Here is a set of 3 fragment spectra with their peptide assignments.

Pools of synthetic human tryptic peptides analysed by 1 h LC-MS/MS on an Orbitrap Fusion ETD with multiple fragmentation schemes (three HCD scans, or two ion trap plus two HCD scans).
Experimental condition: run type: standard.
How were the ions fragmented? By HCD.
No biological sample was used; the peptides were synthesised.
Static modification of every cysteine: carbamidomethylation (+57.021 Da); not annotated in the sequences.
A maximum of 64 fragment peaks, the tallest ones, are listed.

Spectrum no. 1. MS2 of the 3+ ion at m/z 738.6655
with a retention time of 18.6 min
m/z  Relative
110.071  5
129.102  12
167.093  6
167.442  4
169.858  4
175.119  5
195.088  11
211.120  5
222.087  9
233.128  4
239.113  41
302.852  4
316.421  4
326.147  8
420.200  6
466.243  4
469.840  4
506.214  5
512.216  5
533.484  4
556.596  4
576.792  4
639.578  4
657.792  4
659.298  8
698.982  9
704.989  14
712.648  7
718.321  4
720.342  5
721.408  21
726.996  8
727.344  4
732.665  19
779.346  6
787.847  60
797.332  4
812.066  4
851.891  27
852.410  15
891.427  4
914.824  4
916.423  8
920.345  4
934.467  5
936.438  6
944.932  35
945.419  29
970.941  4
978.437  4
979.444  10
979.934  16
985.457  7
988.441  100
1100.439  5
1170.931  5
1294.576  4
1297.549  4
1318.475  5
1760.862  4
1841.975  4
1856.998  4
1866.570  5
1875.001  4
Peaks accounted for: {"175.119": "y1 +R", "466.243": "y4 +GFS", "420.200": "y7++ +CGR", "657.792": "y11++", "787.847": "y13++ +PY", "851.891": "y14++ +K", "916.423": "y15++ +E", "944.932": "y16++ +G", "988.441": "y17++ +S", "659.298": "y17+++", "704.989": "y18+++ +H", "239.113": "b2 +TH", "326.147": "b3 +S", "512.216": "b5 +GE", "1297.549": "y11-NH3", "779.346": "y13-NH3++", "979.444": "y17-H2O++", "979.934": "y17-NH3++", "720.342": "b7-NH3", "211.120": "a2", "732.665": "precursor-H2O+++", "110.071": "immonium H"}
Interpretation: THSGEKPYVCSECGRGFSR, 99%
Molecular formula: C91H140N30O31S2; Error: +0.2 ppm; Residues the ladder does not order: P7-Y8, V9-E12, C13-R15, G16-S18

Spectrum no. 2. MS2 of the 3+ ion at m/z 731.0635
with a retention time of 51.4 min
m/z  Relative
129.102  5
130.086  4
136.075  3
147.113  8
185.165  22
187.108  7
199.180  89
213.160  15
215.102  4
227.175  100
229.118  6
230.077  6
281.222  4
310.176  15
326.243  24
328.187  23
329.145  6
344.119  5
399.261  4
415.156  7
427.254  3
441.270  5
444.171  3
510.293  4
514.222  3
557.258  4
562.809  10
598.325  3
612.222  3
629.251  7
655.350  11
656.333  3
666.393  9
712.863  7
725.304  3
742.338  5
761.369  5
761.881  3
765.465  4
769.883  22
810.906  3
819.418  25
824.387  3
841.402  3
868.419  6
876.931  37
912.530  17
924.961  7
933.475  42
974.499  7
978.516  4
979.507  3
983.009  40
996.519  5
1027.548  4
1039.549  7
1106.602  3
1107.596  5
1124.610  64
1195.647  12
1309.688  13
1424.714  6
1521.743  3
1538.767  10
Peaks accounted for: {"147.113": "y1 +K", "310.176": "y2 +Y", "510.293": "y4 +SL", "666.393": "y5 +R", "765.465": "y6 +V", "912.530": "y7 +F", "1027.548": "y8 +D", "1124.610": "y9 +P", "562.809": "y9++", "1195.647": "y10 +A", "598.325": "y10++", "1309.688": "y11 +N", "655.350": "y11++", "1424.714": "y12 +D", "712.863": "y12++", "1538.767": "y13 +N", "769.883": "y13++", "819.418": "y14++ +V", "876.931": "y15++ +D", "933.475": "y16++ +L", "983.009": "y17++ +V", "1039.549": "y18++ +L", "227.175": "b2 +IL", "326.243": "b3 +V", "129.102": "y1-H2O", "130.086": "y1-NH3", "1106.602": "y9-H2O", "1521.743": "y13-NH3", "761.369": "y13-NH3++", "810.906": "y14-NH3++", "868.419": "y15-NH3++", "924.961": "y16-NH3++", "974.499": "y17-NH3++", "978.516": "b9-H2O", "979.507": "b9-NH3", "199.180": "a2", "185.165": "int. LV-CO", "187.108": "int. DV-CO", "213.160": "int. LV", "215.102": "int. DV", "229.118": "int. LD", "230.077": "int. ND", "328.187": "int. VLD", "329.145": "int. DVN", "344.119": "int. NDN", "415.156": "int. NDNA", "427.254": "int. VLDV", "441.270": "int. LVLD", "444.171": "int. DVND", "136.075": "immonium Y"}
Interpretation: ILVLDVNDNAPDFVRSLYK, 99%
Molecular formula: C100H159N25O30; Error: +0.1 ppm; Residues the ladder does not order: S16-L17

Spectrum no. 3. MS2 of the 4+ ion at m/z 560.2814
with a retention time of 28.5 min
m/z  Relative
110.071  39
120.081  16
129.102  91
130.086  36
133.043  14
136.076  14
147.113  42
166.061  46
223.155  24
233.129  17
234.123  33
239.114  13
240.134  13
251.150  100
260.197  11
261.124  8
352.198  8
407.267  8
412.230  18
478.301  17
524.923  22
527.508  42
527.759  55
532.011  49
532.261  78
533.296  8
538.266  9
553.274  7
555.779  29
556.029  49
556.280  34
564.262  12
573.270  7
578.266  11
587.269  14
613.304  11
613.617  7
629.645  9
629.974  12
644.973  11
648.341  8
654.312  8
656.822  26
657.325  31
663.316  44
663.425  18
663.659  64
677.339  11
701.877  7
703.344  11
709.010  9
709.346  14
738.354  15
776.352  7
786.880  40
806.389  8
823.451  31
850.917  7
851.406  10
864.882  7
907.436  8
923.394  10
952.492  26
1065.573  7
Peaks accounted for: {"147.113": "y1 +K", "260.197": "y2 +I", "407.267": "y3 +F", "478.301": "y4 +A", "663.425": "y6 +GK", "823.451": "y7 +C", "412.230": "y7++", "952.492": "y8 +E", "1065.573": "y9 +I", "533.296": "y9++", "613.304": "y10++ +C", "656.822": "y11++ +S", "738.354": "y12++ +Y", "786.880": "y13++ +P", "524.923": "y13+++", "850.917": "y14++ +K", "629.645": "y16+++ +GE", "663.316": "y17+++ +T", "709.010": "y18+++ +H", "532.011": "y18++++", "251.150": "b2 +IH", "352.198": "b3 +T", "538.266": "b5 +GE", "587.269": "b10++", "129.102": "y1-H2O", "130.086": "y1-NH3", "648.341": "b6-H2O", "578.266": "b10-H2O++", "223.155": "a2", "555.779": "precursor-H2O++++", "556.029": "precursor-NH3++++", "233.129": "int. PY-CO", "239.114": "int. HT", "261.124": "int. PY", "110.071": "immonium H", "120.081": "immonium F", "133.043": "immonium C(cam)", "136.076": "immonium Y", "532.261": "y18++++ 13C", "556.280": "precursor-NH3++++ 13C", "629.974": "y16+++ 13C", "657.325": "y11++ 13C", "709.346": "y18+++ 13C"}
Interpretation: IHTGEKPYSCIECGKAFIK, 99%
Molecular formula: C99H156N26O29S2; Error: -0.4 ppm; Residues the ladder does not order: G4-E5, G14-K15